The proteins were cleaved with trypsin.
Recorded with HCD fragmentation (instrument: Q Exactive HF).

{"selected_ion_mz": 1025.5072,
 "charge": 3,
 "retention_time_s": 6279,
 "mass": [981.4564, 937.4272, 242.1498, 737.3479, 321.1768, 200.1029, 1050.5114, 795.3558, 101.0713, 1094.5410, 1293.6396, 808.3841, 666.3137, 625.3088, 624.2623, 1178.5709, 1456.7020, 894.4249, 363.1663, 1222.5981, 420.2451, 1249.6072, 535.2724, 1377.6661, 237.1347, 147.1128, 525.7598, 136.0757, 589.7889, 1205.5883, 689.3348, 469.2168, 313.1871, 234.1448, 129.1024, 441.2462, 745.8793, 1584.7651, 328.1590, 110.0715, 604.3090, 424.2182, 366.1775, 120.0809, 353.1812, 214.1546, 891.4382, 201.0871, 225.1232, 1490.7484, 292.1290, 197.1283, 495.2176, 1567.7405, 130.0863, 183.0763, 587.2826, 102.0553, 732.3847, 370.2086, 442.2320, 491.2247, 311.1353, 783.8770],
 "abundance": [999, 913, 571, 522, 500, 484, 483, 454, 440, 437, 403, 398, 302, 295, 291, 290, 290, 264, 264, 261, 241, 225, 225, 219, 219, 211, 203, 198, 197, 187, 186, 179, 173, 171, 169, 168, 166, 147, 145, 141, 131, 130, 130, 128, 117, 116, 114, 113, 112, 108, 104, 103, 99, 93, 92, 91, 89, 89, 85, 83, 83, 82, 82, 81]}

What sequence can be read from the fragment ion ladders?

Since the precursor at m/z 1025.5072 has charge 3+, its neutral mass is 3073.500 Da.

From a start of water plus a proton (19.018), the y ions read from the C-terminal end:
y1 147.1128: +128.0950 = K
y2 234.1448: +87.0320 = S
y3 321.1768: +87.0320 = S
y4 420.2451: +99.0683 = V
y5 535.2724: +115.0273 = D
y6 666.3137: +131.0413 = M
y7 795.3558: +129.0421 = E
y8 894.4249: +99.0691 = V
y9 981.4564: +87.0315 = S
y10 1094.5410: +113.0846 = L/I
y11 1222.5981: +128.0571 = Q
y12 1293.6396: +71.0415 = A
y13 1456.7020: +163.0624 = Y
y14 1584.7651: +128.0631 = Q
From the final y ion to the full peptide (MH+): 1489.74 = a gap that this step does not resolve

b ions in order from the N-terminus, measured from a proton (1.007):
b2 237.1347: +236.1274 = tentatively H + V, order unknown
b3 366.1775: +129.0428 = E
b4 495.2176: +129.0401 = E
b5 624.2623: +129.0447 = E
b6 737.3479: +113.0856 = L/I
b7 808.3841: +71.0362 = A
b8 937.4272: +129.0431 = E
b9 1050.5114: +113.0842 = L/I
b10 1178.5709: +128.0595 = Q
b11 1249.6072: +71.0363 = A
b12 1377.6661: +128.0589 = Q
b13 1490.7484: +113.0823 = L/I

These singly charged ions give only part of the sequence: {236.1274}EEELAELQAQLQYAQLSVEMDVSSK. I and L are not distinguished.

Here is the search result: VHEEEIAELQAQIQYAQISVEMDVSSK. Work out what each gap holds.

VH accounts for the 236.1274 gap (calc. 236.127).
Total: 3073.491 Da calculated, 3073.500 Da from the precursor.

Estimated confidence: 99%
Annotation:
- Q immonium, 101.0713
- E immonium, 102.0553
- H immonium, 110.0715
- y1-H2O, 129.1024
- y1-NH3, 130.0863
- Y immonium, 136.0757
- y1, 147.1128
- internal AE-H2O, 183.0763
- internal QA, 200.1029
- internal AE, 201.0871
- internal LQ-CO, 214.1546
- y2, 234.1448
- b2, 237.1347
- internal LQ, 242.1498
- internal QY, 292.1290
- internal LQA, 313.1871
- y3, 321.1768
- internal QAQ, 328.1590
- internal QYA, 363.1663
- b3, 366.1775
- internal QIQ, 370.2086
- y4, 420.2451
- internal LQAQ, 441.2462
- internal AELQ, 442.2320
- b8++, 469.2168
- internal QYAQ, 491.2247
- b4, 495.2176
- b9++, 525.7598
- y5, 535.2724
- b10++, 589.7889
- b5, 624.2623
- b11++, 625.3088
- y6, 666.3137
- b12++, 689.3348
- b6, 737.3479
- b13++, 745.8793
- y14-H2O++, 783.8770
- y7, 795.3558
- b7, 808.3841
- b15++, 891.4382
- y8, 894.4249
- b8, 937.4272
- y9, 981.4564
- b9, 1050.5114
- y10, 1094.5410
- b10, 1178.5709
- y11, 1222.5981
- b11, 1249.6072
- y12, 1293.6396
- b12, 1377.6661
- y13, 1456.7020
- b13, 1490.7484
- y14-NH3, 1567.7405
- y14, 1584.7651